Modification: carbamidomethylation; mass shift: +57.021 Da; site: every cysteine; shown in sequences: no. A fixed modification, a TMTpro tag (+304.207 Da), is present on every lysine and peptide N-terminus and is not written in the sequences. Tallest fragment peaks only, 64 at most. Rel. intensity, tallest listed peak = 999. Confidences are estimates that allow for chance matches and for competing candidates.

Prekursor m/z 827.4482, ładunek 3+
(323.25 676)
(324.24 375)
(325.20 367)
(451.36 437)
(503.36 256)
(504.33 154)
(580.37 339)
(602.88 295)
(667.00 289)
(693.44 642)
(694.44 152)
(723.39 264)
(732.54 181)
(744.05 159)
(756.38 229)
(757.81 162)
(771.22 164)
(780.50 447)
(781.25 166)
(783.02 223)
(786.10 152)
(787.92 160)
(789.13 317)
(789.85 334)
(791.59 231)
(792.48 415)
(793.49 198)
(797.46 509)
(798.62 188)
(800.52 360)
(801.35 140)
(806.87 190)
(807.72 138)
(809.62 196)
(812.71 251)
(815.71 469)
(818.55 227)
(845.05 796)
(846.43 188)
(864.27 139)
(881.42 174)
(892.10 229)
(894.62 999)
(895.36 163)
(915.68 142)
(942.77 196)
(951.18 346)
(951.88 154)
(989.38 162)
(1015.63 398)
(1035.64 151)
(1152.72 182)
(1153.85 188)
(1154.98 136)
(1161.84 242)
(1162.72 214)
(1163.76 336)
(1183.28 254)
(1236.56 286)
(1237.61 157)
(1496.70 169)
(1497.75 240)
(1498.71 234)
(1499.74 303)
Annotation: y1 at 451.36, y2 at 580.37, b7++ at 602.88, b8++ at 667.00, y3 at 693.44, y3 iso1 at 694.44, b9++ at 723.39, b10++ at 780.50, y4 at 792.48, y4 iso1 at 793.49, b11++ at 845.05, b12++ at 894.62, b13++ at 951.18, b14++ at 1015.63, y6 at 1035.64
Leading candidate: NREEEIEQLNEVIEK - 99%
Calculated monoisotopic mass: 2479.3415 Da; Cleavages seen: 8 of 14; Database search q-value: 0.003; Source protein: A-kinase anchor protein 9 (AKAP9, Q99996); Order not fixed by the main ion series: N1-E7

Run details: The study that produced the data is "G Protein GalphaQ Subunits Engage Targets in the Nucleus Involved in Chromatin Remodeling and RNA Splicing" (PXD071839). Taxon: Homo sapiens. Sample details: strain: HEK293A; material: cells; extract: streptavidin pulldown of biotinylated proteins; multiplexed conditions: Galphaq(Q209L)-TurboID, Galphaq(wild type)-TurboID, TurboID-CaaX control. Proteolytic enzyme: trypsin. The measurements used Orbitrap Fusion as the mass spectrometer and CID for fragmentation. Fragments were measured at unit resolution, so match them within 0.5 m/z.